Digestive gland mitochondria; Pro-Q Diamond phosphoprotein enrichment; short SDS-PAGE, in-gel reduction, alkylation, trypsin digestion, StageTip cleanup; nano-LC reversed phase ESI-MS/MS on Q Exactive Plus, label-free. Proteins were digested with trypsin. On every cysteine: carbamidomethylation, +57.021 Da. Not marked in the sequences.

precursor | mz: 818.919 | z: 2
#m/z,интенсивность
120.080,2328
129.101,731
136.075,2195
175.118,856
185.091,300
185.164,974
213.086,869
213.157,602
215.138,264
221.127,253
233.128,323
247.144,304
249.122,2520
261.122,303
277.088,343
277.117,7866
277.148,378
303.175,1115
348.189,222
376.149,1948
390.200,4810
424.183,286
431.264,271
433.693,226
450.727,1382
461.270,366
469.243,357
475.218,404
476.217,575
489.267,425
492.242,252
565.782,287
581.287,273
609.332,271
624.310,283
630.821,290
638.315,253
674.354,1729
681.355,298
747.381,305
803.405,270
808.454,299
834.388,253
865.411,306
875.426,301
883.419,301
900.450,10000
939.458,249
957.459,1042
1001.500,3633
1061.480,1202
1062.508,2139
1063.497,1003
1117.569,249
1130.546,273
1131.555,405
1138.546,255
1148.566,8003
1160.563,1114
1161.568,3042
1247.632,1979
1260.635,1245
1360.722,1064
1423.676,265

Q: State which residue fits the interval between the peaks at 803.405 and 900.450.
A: Between the peaks lies a gap of 97.045, matching proline (P), for which the residue mass is 97.053.

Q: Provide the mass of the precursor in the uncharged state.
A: Mass (neutral) 1635.823 Da, computed as (m/z − 1.00728) × 2.

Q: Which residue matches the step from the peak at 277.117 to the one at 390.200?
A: A residue mass of 113.084, that of leucine or isoleucine (L/I), matches the observed gap of 113.083.

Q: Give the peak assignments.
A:
175.118 → y1 +R
303.175 → y2 +Q
674.354 → y6
803.405 → y7 +E
900.450 → y8 +P
450.727 → y8^2
1001.500 → y9 +T
1148.566 → y10 +F
1247.632 → y11 +V
1360.722 → y12 +L
277.117 → b2 +FE
390.200 → b3 +L
489.267 → b4 +V
883.419 → y8-NH3
492.242 → y9-H2O^2
1130.546 → y10-H2O
1131.555 → y10-NH3
565.782 → y10-H2O^2
249.122 → a2
185.164 → int(LV-CO)
213.157 → int(LV)
247.144 → int(VF)
348.189 → int(VFT)
475.218 → int(FTPE)
120.080 → imm F

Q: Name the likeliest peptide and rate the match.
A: {"FELVFTPEGGKEQR": "99%"}

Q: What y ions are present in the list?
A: y1, y2, y6, y7, y8, y9, y10, y11 and y12.

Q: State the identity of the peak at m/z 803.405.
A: m/z 803.405 is assigned as y7, that is, the last 7 residues (EGGKEQR), charge 1+.

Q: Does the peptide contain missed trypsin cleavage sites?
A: No cut occurred after K11, so the count is 1.

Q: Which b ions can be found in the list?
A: b2, b3 and b4.